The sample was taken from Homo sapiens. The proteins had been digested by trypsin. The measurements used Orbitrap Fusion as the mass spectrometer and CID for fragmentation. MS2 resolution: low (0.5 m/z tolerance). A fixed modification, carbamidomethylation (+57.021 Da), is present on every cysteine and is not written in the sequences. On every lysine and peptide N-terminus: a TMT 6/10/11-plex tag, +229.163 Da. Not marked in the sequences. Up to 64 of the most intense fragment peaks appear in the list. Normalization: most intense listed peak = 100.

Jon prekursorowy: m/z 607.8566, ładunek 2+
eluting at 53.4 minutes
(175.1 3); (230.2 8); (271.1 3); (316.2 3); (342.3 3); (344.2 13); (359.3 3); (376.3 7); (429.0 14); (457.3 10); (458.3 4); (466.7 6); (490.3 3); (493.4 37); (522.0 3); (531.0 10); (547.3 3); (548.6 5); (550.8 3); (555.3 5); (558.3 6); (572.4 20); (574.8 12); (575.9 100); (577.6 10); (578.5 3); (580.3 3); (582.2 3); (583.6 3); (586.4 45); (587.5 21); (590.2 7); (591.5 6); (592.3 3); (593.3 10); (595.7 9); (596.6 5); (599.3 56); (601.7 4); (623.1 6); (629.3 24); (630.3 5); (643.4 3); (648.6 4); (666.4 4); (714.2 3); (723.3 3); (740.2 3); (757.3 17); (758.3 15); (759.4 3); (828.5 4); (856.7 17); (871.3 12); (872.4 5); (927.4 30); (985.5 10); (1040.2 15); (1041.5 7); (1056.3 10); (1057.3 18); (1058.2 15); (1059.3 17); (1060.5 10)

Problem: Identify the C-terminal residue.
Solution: R (arginine).

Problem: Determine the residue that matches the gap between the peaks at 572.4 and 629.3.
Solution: The difference is 56.9, which corresponds to glycine (G), residue mass 57.0.

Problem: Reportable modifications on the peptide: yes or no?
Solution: No, none.

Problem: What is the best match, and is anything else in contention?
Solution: NLEGNVALR (confident)

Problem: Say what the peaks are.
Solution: y1 at 175.1 | y2-17 at 271.1 | a1 at 316.2 | y3-17 at 342.3 | b1 at 344.2 | y3 at 359.3 | b2 at 457.3 | y5-17 at 555.3 | a3 at 558.3 | y5 at 572.4 | b3 at 586.4 | b3 iso1 at 587.5 | y6 at 629.3 | y6 iso1 at 630.3 | b4 at 643.4 | b5 at 757.3 | a6 at 828.5 | b6 at 856.7 | y8 at 871.3 | y8 iso1 at 872.4 | b7 at 927.4

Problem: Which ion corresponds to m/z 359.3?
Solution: The ion y3 accounts for m/z 359.3: the last 3 residues (ALR), charge 1+.

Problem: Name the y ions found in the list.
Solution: y1, y3, y5, y6 and y8.